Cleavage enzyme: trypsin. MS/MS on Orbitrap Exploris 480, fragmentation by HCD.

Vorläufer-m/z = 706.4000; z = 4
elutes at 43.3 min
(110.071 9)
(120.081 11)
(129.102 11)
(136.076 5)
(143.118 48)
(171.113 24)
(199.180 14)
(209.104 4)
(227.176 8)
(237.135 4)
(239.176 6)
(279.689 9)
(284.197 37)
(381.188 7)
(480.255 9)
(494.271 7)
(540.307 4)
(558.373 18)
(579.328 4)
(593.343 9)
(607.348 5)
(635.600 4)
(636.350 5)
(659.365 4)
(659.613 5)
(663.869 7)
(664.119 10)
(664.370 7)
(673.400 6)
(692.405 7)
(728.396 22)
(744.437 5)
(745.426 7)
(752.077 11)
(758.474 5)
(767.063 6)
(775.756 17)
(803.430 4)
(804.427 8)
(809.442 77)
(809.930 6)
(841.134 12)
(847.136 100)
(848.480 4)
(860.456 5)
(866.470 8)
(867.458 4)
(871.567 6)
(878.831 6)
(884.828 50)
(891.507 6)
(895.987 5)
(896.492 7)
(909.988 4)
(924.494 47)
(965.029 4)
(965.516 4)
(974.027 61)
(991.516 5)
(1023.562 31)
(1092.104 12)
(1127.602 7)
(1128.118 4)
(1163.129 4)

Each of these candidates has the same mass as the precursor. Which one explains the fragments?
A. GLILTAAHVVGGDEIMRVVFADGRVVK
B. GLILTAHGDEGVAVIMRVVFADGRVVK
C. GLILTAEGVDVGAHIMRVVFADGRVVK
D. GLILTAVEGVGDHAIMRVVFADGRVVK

A, GLILTAAHVVGGDEIMRVVFADGRVVK.

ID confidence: 99%
Assigned peaks:
ion	m/z
y(5)	558.373
y(5)^2	279.689
y(6)	673.400
y(7)	744.437
y(8)	891.507
y(14)^3	540.307
y(16)^2	895.987
y(17)^2	924.494
y(18)^2	974.027
y(19)^2	1023.562
y(20)^3	728.396
y(21)^2	1127.602
y(21)^3	752.077
y(22)^2	1163.129
y(22)^3	775.756
y(23)^3	809.442
y(24)^3	847.136
y(24)^4	635.600
y(25)^3	884.828
y(25)^4	663.869
b(2)	171.113
b(3)	284.197
y(1)-H2O	129.102
y(18)-H2O^2	965.029
y(18)-NH3^2	965.516
a(2)	143.118
internal-LI-CO	199.180
internal-AH	209.104
internal-LI	227.176
internal-HV	237.135
internal-TAAH	381.188
Imm-H	110.071
Imm-F	120.081
y(25)^4+i	664.119
y(25)^4+2i	664.370
y(16)^2+i	896.492